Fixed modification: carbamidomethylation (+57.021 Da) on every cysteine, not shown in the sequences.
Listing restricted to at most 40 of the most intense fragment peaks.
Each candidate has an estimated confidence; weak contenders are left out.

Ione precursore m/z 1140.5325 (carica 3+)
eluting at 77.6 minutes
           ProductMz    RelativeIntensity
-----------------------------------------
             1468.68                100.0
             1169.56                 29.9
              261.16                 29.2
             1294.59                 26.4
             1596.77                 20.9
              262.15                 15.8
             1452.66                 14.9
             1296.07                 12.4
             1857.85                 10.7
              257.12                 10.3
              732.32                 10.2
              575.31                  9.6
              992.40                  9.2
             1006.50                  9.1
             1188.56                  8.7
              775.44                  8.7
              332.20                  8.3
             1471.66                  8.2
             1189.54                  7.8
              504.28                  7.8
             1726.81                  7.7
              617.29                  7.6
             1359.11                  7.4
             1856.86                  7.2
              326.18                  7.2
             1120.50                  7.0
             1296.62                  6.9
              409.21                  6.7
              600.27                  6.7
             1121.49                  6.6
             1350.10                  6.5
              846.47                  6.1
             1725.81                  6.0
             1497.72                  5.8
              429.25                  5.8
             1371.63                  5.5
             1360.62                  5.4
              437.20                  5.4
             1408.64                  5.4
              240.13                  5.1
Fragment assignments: y2 at 262.15; y4 at 504.28; y5 at 575.31; y7 at 775.44; y8 at 846.47; y9 at 1006.50; y10 at 1169.56; y12 at 1371.63; y13 at 1468.68; y14 at 1596.77; y15 at 1725.81; y16 at 1856.86; y20++ at 1188.56; y22++ at 1294.59; y23++ at 1359.11; y24++ at 1408.64; b2 at 261.16; b3 at 332.20; y23-H2O++ at 1350.10; AGQ internal at 257.12; PDLYQ internal at 617.29; PDLYQD internal at 732.32; y15 isotope at 1726.81; y16 isotope at 1857.85
Assignment: LFAGQSVEPDLYQDMEKPSDYCASLALESR
Probability correct: 99%
Alternative assignments: none close
Modifications: only the fixed ones
Calculated monoisotopic mass: 3418.5697 Da
Precursor mass error: +1.7 ppm
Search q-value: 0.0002
Protein: VWFD domain-containing protein (DPMN_105036, A0A9D4H8U5)
Location: 1792-1821
Species: Dreissena polymorpha

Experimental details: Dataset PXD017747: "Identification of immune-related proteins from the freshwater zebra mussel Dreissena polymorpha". The sample analysed here came from Dreissena polymorpha. Hemolymph centrifuged into hemocytes (Tri-reagent extraction) and plasma (acetone precipitation); short SDS-PAGE migration, single band, trypsin digestion; nanoLC C18 90 min gradient, Q Exactive HF data-dependent Top20, spectral counting. Proteins were subjected to digestion with trypsin. Instrument = Q Exactive HF.